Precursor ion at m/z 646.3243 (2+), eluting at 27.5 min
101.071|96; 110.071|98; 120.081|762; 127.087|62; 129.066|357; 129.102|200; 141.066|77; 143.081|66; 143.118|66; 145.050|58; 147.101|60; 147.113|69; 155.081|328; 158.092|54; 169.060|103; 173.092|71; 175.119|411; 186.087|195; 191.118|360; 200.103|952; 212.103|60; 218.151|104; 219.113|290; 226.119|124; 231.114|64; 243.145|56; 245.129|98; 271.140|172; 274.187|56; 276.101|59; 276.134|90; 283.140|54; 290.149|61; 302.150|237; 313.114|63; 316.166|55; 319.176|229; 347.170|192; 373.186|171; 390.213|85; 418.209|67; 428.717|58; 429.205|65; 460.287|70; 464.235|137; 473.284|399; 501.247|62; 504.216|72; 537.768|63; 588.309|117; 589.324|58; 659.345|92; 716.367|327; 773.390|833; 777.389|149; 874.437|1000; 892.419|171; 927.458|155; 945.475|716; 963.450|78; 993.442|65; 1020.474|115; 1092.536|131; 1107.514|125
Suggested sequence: GAAFATGGADQAVR
Est. probability: 99%
Modifications: none | Molecular formula: C54H86N18O19 | Monoisotopic mass: 1290.6317 Da | Share of listed intensity explained: 74% | Cleavages seen: 11 of 13 | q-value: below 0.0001 | From protein: Uncharacterized protein (CHLRE_17g728650v5, A0A2K3CQT7) | Residues: 558-571 | Protein's organism: Chlamydomonas reinhardtii
Fragment matches:
- 175.119: y1
- 274.187: y2
- 473.284: y4
- 588.309: y5
- 659.345: y6
- 716.367: y7
- 773.390: y8
- 874.437: y9
- 945.475: y10
- 1092.536: y11
- 129.066: b2
- 200.103: b3
- 347.170: b4
- 418.209: b5
- 158.092: y1-NH3
- 428.717: y9-H2O^2
- 429.205: y9-NH3^2
- 927.458: y10-H2O
- 464.235: y10-H2O^2
- 537.768: y11-H2O^2
- 501.247: b6-H2O
- 101.071: a2
- 319.176: a4
- 390.213: a5
- 143.081: internal AA
- 155.081: internal AT-H2O
- 173.092: internal AT
- 186.087: internal GGA
- 191.118: internal AF-CO
- 219.113: internal AF
- 290.149: internal AAF
- 120.081: imm F

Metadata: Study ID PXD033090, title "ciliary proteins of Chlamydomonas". Material from Chlamydomonas reinhardtii was analysed. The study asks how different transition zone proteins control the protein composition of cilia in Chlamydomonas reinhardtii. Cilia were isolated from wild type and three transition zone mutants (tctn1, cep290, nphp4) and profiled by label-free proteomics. The sample: strain: 21gr (CC-1690, mt+); genotype: wild type; material: cilia. The sample was digested using trypsin. MS2 spectra: HCD, acquired on Q Exactive HF.